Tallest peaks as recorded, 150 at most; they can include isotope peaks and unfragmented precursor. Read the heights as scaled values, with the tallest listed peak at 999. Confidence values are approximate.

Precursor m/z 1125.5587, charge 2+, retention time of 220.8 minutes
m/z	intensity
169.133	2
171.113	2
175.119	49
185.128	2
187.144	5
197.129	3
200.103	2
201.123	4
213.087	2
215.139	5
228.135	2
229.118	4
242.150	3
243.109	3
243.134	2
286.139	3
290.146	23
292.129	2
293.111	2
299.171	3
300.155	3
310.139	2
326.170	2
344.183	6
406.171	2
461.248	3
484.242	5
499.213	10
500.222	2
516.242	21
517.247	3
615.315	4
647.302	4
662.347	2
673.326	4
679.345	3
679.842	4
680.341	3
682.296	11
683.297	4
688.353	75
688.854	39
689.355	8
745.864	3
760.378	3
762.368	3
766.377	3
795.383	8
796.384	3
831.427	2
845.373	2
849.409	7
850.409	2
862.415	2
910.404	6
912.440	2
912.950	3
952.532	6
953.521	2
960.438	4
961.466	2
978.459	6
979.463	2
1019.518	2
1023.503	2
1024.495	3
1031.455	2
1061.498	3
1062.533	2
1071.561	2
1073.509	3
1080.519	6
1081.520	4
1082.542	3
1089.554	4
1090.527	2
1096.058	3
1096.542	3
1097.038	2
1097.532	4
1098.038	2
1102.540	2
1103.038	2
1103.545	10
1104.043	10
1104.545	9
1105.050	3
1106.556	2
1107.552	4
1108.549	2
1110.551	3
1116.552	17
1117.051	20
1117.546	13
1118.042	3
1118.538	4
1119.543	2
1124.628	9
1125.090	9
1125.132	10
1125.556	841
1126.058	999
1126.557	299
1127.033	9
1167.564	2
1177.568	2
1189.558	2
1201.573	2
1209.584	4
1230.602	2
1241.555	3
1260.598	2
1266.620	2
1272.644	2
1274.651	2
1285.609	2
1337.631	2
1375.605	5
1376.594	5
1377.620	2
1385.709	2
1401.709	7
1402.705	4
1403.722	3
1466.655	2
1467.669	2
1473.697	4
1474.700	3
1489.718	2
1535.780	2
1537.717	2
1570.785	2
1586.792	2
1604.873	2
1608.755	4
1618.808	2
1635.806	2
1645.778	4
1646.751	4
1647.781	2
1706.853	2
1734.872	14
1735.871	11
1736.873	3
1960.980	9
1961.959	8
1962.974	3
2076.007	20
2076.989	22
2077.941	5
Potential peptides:
  [-17.0265]-QTTLGYIDQLRESFVPEDR (confident, 99%)
Molecular formula: C99H152N26O34
Monoisotopic mass: 2249.0964 Da
Precursor error: +2.9 ppm
Share of listed intensity explained: 87%
Bonds covered: 14 of 18
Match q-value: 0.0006
Measured neutral mass: 2249.103 Da
Order not shown by the fragments: Q1-T2, T3-L4, Q9-L10, P16-E17
Peak labels: 169.133: int. VP-28 | 171.113: int. LG | 175.119: y1 | 187.144: int. TL-28 | 197.129: int. VP | 201.123: int. ID-28 | 213.087: b2 | 215.139: int. TL | 229.118: int. ID | 242.150: int. QL | 286.139: a3 | 290.146: y2 | 326.170: int. VPE | 484.242: b5 | 499.213: y4-17 | 516.242: y4 | 517.247: y4 isotope | 615.315: y5 | 647.302: b6 | 679.345: y11-18^2 | 679.842: y11-17^2 | 680.341: y11-17^2 isotope | 688.353: y11^2 | 688.854: y11^2 isotope | 689.355: y11^2 2nd isotope | 745.864: y12^2 | 760.378: b7 | 762.368: y6 | 849.409: y7 | 850.409: y7 isotope | 912.440: y15^2 | 960.438: y8-18 | 978.459: y8 | 979.463: y8 isotope | 1019.518: y17^2 | 1116.552: b10 | 1117.546: b10 isotope | 1125.556: p^2 | 1126.058: p^2 isotope | 1126.557: p^2 2nd isotope | 1230.602: y10-17 | 1272.644: b11 | 1401.709: b12 | 1402.705: b12 isotope | 1473.697: y12-17 | 1474.700: y12-17 isotope | 1586.792: y13-17 | 1618.808: b14-17 | 1635.806: b14 | 1734.872: b15 | 1735.871: b15 isotope | 1736.873: b15 2nd isotope | 1960.980: b17 | 2076.007: b18

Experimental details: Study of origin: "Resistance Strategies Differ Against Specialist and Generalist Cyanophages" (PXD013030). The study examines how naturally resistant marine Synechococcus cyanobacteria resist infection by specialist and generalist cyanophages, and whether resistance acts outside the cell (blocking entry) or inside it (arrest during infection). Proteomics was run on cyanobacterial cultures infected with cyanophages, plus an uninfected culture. Cleavage enzyme: trypsin. These are HCD spectra acquired on Q Exactive.